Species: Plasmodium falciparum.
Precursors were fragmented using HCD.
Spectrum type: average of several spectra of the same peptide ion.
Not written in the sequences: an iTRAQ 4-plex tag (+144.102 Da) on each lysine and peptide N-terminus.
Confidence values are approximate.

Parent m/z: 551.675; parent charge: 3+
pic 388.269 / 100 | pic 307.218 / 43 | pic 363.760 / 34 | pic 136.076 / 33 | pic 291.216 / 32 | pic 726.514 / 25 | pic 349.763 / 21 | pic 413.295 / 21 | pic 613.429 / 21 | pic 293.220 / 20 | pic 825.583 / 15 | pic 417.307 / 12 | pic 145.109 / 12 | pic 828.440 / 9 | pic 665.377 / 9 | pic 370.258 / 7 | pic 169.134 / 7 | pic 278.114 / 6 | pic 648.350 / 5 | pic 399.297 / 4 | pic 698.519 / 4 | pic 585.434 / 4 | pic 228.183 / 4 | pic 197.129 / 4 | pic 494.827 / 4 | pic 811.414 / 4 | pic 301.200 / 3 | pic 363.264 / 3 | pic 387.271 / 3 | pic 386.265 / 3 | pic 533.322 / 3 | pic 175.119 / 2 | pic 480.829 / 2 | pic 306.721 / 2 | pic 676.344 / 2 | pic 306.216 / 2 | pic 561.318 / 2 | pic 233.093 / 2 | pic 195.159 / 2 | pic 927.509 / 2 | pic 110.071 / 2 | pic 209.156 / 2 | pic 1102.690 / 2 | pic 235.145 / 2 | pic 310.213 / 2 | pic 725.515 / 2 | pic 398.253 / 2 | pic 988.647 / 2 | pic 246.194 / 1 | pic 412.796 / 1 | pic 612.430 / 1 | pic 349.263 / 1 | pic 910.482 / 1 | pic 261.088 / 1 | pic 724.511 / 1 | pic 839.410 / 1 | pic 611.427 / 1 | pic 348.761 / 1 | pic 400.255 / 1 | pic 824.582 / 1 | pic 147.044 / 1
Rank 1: KPVIVYNYPK (near certain)
PTMs: only the fixed ones
Intensity explained: 80%
Backbone bonds with an ion: 8 of 9
Order not shown by the fragments: P2-V3
Assignments: 291.216 y1 +K, 388.269 y2 +P, 665.377 y4 +NY, 828.440 y5 +Y, 927.509 y6 +V, 417.307 b1 +K, 209.156 b1(2+), 613.429 b3 +PV, 307.218 b3(2+), 726.514 b4 +I, 363.760 b4(2+), 825.583 b5 +V, 413.295 b5(2+), 988.647 b6 +Y, 494.827 b6(2+), 1102.690 b7 +N, 370.258 y2-H2O, 533.322 y3-H2O, 648.350 y4-NH3, 811.414 y5-NH3, 910.482 y6-NH3, 585.434 a3, 698.519 a4, 169.134 internal-PV-CO, 197.129 internal-PV, 278.114 internal-YN, 310.213 internal-PVI, 136.076 immonium Y, 145.109 tag ion